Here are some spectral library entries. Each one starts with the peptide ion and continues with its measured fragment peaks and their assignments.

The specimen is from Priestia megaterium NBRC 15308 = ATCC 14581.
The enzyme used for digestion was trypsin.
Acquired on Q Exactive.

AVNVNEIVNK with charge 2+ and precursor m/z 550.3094
84.045 6 imm. E-18
84.081 16 imm. K-17
86.097 41 imm. L/I
87.056 12 imm. N
88.040 4
100.076 3
101.071 3
102.055 2 imm. E
104.053 4
110.072 1
112.087 5
115.087 3
116.071 1
120.081 3
127.086 2
129.102 23 y1-18
130.086 10 y1-17
131.118 9
136.076 10
141.102 3
142.068 3
143.118 100 a2
147.112 12 y1
158.092 5
169.097 6
171.112 32 b2
173.128 2
175.119 24
185.164 7 internal IV-28
186.123 22 internal VN-28
187.089 3
197.092 2
204.134 3
205.064 2
206.092 11
208.096 4
209.091 2
212.103 2
213.160 8 internal IV
214.118 11 internal VN
225.124 3
226.118 8
240.134 2
242.112 3
242.149 6
244.092 5 internal NE
244.130 3 y2-17
261.156 17 y2
277.119 1
278.150 2
285.155 16 b3
304.131 2
313.185 2 internal VNV
321.156 23
338.180 4
357.174 7 internal NEI
360.224 9 y3
436.219 2
457.202 2 internal NVNE
473.309 3 y4
525.255 2
533.307 5
716.391 5 y6
815.451 2
Assignment confidence: very strong